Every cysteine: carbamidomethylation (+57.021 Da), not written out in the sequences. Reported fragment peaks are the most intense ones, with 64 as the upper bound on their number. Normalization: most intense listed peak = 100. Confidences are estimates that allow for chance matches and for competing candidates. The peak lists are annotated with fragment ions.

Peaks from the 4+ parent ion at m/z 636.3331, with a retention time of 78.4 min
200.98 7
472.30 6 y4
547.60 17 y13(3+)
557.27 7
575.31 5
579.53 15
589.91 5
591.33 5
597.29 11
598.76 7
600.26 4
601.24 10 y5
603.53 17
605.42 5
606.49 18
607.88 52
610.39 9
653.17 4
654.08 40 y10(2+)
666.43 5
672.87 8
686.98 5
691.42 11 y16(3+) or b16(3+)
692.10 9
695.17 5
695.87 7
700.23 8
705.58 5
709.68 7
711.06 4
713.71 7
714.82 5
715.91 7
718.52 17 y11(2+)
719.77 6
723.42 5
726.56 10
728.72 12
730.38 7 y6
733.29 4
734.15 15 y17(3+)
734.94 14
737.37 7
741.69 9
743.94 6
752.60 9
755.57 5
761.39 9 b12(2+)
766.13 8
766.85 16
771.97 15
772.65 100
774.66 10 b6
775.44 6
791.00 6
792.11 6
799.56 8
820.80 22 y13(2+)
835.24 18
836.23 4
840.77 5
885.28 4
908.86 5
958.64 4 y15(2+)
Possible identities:
1. DLNKRFEGFEKRYEEELAIR | almost certain
Mods: none
Chemical formula: C113H176N32O35
Monoisotopic mass: 2541.2976 Da
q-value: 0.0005
Organism: Schizosaccharomyces pombe
Residues whose order the peaks leave open: D1-N3, K4-R5, G8-F9, K11-R12, Y13-E14, L17-R20

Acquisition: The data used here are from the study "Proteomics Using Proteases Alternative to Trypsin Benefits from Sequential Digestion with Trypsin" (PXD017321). Taxonomy: Schizosaccharomyces pombe OY26. How were the spectra acquired? On LTQ Orbitrap Elite, using CID. Fragments were measured at unit resolution, so match them within 0.5 m/z.